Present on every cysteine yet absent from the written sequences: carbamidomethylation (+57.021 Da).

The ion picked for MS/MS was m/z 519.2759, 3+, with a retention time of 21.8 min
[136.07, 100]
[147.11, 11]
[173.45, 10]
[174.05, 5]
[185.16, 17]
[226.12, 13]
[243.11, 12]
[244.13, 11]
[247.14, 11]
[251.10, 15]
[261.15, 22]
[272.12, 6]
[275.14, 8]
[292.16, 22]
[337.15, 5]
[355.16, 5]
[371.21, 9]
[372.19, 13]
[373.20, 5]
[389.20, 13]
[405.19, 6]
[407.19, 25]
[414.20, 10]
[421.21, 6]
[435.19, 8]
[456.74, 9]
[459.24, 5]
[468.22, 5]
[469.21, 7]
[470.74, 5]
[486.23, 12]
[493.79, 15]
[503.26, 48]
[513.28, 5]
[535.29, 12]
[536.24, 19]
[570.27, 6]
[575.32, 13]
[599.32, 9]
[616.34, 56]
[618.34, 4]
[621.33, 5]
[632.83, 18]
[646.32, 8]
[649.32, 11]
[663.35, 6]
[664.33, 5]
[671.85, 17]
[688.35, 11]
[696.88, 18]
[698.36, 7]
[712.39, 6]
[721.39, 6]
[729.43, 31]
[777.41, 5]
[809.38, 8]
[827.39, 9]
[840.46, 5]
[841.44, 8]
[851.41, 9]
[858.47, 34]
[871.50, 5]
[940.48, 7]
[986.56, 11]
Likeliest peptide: YKDYKEILNQNK, secure, 99%
PTMs: none; Chemical formula: C70H110N18O22; Monoisotopic mass: 1554.8042 Da; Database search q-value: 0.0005; Source protein: Oxidoreductase, NAD-binding domain protein (wlbA, D5RFG6); Protein positions: 60-71; Order not shown by the fragments: N9-Q10
Peak annotations:
* 136.07 = imm(Y)
* 147.11 = y1
* 243.11 = int(NQ)
* 244.13 = y2-NH3
* 261.15 = y2
* 275.14 = b2-NH3
* 292.16 = b2
* 372.19 = y3-NH3
* 405.19 = b6-H2O²⁺
* 407.19 = b3
* 414.20 = b6²⁺
* 421.21 = int(YKE)
* 470.74 = b7²⁺
* 486.23 = y4-NH3
* 493.79 = y8²⁺
* 503.26 = y4
* 535.29 = int(KDYK)
* 536.24 = int(DYKE)
* 570.27 = b4
* 575.32 = y9²⁺
* 599.32 = y5-NH3
* 616.34 = y5
* 632.83 = y10²⁺
* 696.88 = y11²⁺
* 712.39 = y6-NH3
* 729.43 = y6
* 809.38 = b6-H2O
* 827.39 = b6
* 840.46 = y7-H2O
* 841.44 = y7-NH3
* 858.47 = y7
* 940.48 = b7
* 986.56 = y8

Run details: The sample comes from Fusobacterium nucleatum subsp. nucleatum ATCC 23726. Experimental condition: strain: ATCC 23726. The proteins underwent trypsin digestion. The peptide ions were fragmented by HCD; the mass spectrometer was Orbitrap Fusion.